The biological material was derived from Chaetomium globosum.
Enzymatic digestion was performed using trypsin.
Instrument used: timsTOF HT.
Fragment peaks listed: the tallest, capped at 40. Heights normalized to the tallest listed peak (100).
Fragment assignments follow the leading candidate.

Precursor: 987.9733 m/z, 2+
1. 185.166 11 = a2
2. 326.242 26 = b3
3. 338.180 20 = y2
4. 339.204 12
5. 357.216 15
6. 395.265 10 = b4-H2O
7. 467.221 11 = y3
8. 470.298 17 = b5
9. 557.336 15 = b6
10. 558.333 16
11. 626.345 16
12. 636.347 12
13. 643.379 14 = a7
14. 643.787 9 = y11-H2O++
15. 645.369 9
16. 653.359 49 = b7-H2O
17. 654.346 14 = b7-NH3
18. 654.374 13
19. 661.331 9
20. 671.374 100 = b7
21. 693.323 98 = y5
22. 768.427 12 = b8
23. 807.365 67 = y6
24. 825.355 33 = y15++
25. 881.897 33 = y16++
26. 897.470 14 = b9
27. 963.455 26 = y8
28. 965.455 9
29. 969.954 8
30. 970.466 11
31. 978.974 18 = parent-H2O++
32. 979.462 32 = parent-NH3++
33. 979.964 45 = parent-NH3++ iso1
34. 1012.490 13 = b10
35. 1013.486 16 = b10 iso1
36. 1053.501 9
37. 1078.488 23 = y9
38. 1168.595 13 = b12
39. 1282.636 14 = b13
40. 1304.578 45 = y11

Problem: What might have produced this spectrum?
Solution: VLISGSNPEDGVNPEEYR (prob. 99%)

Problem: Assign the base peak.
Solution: m/z 671.374 is identified as b7, representing the first 7 residues (VLISGSN), charge 1+.

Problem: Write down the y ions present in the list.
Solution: y2, y3, y5, y6, y8, y9, y11, y15 and y16.